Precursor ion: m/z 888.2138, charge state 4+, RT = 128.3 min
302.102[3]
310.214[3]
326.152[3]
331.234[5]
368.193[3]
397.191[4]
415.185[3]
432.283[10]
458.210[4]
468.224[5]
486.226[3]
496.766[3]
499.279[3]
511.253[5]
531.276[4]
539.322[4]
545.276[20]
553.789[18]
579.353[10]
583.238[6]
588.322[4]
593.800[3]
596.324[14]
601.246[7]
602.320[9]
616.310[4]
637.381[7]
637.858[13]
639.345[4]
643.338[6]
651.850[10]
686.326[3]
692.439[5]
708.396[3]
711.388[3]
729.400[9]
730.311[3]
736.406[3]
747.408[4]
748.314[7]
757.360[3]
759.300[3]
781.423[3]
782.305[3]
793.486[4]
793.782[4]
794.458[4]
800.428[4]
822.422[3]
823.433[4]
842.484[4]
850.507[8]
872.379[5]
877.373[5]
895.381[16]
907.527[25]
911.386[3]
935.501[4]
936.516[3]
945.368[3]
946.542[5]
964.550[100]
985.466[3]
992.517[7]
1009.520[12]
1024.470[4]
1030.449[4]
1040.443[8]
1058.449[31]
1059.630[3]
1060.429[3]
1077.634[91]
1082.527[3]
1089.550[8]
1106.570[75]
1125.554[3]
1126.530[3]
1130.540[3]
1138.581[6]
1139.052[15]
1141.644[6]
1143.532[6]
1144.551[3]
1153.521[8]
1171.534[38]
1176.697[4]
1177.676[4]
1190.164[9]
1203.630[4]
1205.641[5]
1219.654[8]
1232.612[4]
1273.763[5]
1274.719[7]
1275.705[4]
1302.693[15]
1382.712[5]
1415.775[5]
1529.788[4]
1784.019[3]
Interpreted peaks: y3 +IAK at 331.23, y4 +T at 432.28, y5 +F at 579.35, y6 +L at 692.44, y7 +T at 793.49, y8 +G at 850.51, y9 +G at 907.53, y10 +G at 964.55, y11 +L at 1077.63, y11++ at 539.32, y12 +V at 1176.70, y13 +P at 1273.76, y13++ at 637.38, y18 at 1784.02, y23++ at 1141.64, y24++ +P at 1190.16, y24+++ at 793.78, b4 at 415.19, b5 +A at 486.23, b6 +D at 601.25, b7 +F at 748.31, b8 +F at 895.38, b9 +Y at 1058.45, b10 +L at 1171.53, b21++ at 1139.05, y10-H2O at 946.54, y11-H2O at 1059.63, b6-H2O at 583.24, b7-H2O at 730.31, b8-H2O at 877.37, b9-H2O at 1040.44, b10-H2O at 1153.52, b21-NH3++ at 1130.54, a9 at 1030.45, internal GED at 302.10, internal PVL at 310.21, internal PPM at 326.15, internal GNPV at 368.19, internal PPMA at 397.19, internal FFY at 458.21, internal PELGN at 511.25, internal PPMAAK at 596.32
Hits:
1. LGEDADFFYLPPMAAKPELGNPVLGGGTLFTIAK | secure
Bonds covered: 20 of 33 | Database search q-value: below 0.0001

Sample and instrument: Proteins were proteolysed with trypsin. Spectra were acquired on Q Exactive.